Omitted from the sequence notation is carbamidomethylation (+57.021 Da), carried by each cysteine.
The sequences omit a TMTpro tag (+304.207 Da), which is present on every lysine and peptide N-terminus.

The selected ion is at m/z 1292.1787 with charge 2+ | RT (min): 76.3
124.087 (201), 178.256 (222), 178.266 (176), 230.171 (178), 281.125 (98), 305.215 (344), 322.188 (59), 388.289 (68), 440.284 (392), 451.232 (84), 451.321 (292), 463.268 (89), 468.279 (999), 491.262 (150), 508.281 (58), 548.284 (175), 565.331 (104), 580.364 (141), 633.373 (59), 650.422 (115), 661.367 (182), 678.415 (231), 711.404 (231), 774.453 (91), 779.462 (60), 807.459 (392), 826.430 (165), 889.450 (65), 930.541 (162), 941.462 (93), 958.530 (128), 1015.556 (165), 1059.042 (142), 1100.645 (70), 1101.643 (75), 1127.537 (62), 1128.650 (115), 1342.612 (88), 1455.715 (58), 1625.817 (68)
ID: unassigned

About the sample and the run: This one is from Mus musculus. Experimental condition: material: heart. The proteins were cleaved with trypsin. These are HCD spectra acquired on Orbitrap Fusion Lumos.